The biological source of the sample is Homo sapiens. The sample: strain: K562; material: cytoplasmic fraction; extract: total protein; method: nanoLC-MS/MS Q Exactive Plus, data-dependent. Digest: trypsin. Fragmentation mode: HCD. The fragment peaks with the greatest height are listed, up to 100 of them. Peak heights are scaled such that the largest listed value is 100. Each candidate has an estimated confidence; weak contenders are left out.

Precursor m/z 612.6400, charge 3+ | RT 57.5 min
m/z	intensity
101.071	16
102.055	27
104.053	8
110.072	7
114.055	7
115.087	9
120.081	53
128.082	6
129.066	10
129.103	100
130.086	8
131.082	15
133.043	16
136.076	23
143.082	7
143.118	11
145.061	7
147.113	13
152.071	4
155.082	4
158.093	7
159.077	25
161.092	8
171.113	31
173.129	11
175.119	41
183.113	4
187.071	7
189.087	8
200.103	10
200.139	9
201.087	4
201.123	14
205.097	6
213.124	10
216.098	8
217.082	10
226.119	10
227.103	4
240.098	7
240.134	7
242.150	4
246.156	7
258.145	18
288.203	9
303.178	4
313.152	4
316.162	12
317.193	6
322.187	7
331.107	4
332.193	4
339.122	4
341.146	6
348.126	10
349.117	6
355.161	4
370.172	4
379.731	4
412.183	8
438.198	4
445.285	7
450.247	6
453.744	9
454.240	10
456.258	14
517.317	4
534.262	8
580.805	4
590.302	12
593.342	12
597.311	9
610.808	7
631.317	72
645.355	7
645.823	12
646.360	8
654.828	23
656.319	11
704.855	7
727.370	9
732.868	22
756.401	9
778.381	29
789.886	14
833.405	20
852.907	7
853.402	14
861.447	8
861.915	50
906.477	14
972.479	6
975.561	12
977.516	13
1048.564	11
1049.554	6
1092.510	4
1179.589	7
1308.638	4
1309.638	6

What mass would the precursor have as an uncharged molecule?
First m/z − 1.00728, then × 3: 1834.898 Da.

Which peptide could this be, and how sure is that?
IGSNGVEMAAKFPSGSQR, 99%

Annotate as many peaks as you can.
| m/z | ion |
|---|---|
| 175.119 | y1 |
| 303.178 | y2 |
| 534.262 | y5 |
| 631.317 | y6 |
| 316.162 | y6^2+ |
| 778.381 | y7 |
| 906.477 | y8 |
| 453.744 | y8^2+ |
| 977.516 | y9 |
| 1179.589 | y11 |
| 590.302 | y11^2+ |
| 1308.638 | y12 |
| 654.828 | y12^2+ |
| 732.868 | y14^2+ |
| 789.886 | y15^2+ |
| 833.405 | y16^2+ |
| 861.915 | y17^2+ |
| 171.113 | b2 |
| 258.145 | b3 |
| 158.093 | y1-17 |
| 645.823 | y12-18^2+ |
| 852.907 | y17-18^2+ |
| 853.402 | y17-17^2+ |
| 240.134 | b3-18 |
| 355.161 | b4-17 |
| 412.183 | b5-17 |
| 143.118 | a2 |
| 115.087 | internal AA-28 |
| 143.082 | internal AA |
| 145.061 | internal GS |
| 200.139 | internal AK |
| 216.098 | internal SQ |
| 101.071 | Q immonium |
| 102.055 | E immonium |
| 104.053 | M immonium |
| 120.081 | F immonium |

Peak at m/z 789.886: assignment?
m/z 789.886 is due to y15^2+, that is, the last 15 residues (NGVEMAAKFPSGSQR), charge 2+.

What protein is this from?
Splicing regulator SDE2 (SDE2, Q6IQ49), residues 251 to 268.

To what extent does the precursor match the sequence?
The mass error is -0.8 ppm, as the calculated m/z is 612.6405.

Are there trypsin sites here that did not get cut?
It contains 1, located after K11.